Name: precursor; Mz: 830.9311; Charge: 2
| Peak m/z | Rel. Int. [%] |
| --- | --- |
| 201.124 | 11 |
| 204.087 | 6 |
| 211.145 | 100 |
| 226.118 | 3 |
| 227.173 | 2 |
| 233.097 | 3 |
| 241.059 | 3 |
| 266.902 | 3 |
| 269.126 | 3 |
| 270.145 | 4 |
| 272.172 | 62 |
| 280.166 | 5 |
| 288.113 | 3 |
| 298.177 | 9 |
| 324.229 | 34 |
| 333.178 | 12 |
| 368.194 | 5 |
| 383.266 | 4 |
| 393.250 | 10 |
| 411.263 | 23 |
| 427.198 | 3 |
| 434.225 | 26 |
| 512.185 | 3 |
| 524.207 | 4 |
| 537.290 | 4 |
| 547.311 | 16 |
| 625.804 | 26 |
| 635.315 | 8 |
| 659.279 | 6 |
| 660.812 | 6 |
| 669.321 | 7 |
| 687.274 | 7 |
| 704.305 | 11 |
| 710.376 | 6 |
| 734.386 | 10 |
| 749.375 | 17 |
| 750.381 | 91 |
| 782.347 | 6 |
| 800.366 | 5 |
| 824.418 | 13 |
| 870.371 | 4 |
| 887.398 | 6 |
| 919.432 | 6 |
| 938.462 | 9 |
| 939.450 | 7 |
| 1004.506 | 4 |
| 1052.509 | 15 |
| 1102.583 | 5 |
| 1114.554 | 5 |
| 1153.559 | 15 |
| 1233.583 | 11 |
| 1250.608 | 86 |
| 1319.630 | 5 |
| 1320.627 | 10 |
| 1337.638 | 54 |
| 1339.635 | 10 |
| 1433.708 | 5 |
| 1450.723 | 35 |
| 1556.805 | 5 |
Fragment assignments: y3 at 333.178, y4 at 434.225, y5 at 547.311, y6 at 710.376, y7 at 824.418, y8 at 938.462, y9 at 1052.509, y10 at 1153.559, y11 at 1250.608, y11 2+ at 625.804, y12 at 1337.638, y12 2+ at 669.321, y13 at 1450.723, b2 at 211.145, b3 at 324.229, b4 at 411.263, b10 at 1114.554, y11-NH3 at 1233.583, y12-H2O at 1319.630, y12-NH3 at 1320.627, y12-NH3 2+ at 660.812, y13-NH3 at 1433.708, b4-H2O at 393.250, a4 at 383.266, LS internal at 201.124, LSP-H2O internal at 280.166, LSP internal at 298.177, PTNN internal at 427.198, PTNNNY internal at 704.305
Proposed sequence: PILSPTNNNYITGEK (0.99)
Modifications: none; Chemical formula: C73H117N19O25; Precursor error: +0.5 ppm; Backbone bonds with an ion: 11 of 14; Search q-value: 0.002; Protein match: glutathione-specific gamma-glutamylcyclotransferase (LOC113520163, A0ABM3N2E4); Protein positions: 131-145; Measured neutral mass: 1659.848 Da; Order not shown by the fragments: P1-I2, G13-K15

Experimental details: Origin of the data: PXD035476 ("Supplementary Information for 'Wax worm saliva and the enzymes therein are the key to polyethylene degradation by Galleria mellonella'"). Sample origin: Galleria mellonella. Sample conditions: material: saliva; time: larva; medium: beeswax. Proteins were cut into peptides with trypsin. The instrument in this experiment was Q Exactive HF.